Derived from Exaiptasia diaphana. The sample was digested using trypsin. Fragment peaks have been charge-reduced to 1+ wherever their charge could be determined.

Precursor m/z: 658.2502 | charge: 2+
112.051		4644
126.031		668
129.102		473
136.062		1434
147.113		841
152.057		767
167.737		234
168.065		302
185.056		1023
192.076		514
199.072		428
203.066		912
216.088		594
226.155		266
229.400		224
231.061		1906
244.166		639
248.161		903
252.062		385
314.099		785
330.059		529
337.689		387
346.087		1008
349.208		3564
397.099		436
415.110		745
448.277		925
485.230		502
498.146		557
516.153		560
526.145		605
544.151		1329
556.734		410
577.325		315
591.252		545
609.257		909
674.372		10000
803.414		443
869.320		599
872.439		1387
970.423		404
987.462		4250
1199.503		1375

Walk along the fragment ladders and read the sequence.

Neutral mass 1314.486 Da (precursor m/z 658.2502, 2+).

Series: y; read from: C-terminus; start: water plus a proton (19.018):
y1 147.113: +128.095 = K
y2 248.161: +101.048 = T
y3 349.208: +101.047 = T
y4 448.277: +99.069 = V
y5 577.325: +129.048 = E
y6 674.372: +97.047 = P
y7 803.414: +129.042 = E
Mass difference, last y ion to MH+: 512.08 = an open gap

The b-ion series, read from the N-terminus, with a start of 1.007 (one proton):
b2 231.061: +230.054 = a gap consistent with D + D
b3 346.087: +115.026 = D

From b 346.087, y 803.414 and the neutral mass: 167.00 = S(+79.97)

Putting the steps together: <gap 230.054>DS[Phospho]EPEVTTK. This is not a full sequence.

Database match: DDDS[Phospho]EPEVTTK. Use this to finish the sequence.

Gap 230.054 -> DD (230.054)
The peptide's calculated mass is 1314.486 Da.

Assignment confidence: 0.99
Fragment annotation:
y1-H2O 129.102
y1 147.113
a2 203.066
b2 231.061
y2 248.161
y6^2 337.689
b3 346.087
y3 349.208
b4-H3PO4 415.110
y4 448.277
b5-H3PO4 544.151
y5 577.325
prec-H3PO4^2 609.257
y6 674.372
y7 803.414
b8-H3PO4 869.320
y8-H3PO4 872.439
y9-H3PO4 987.462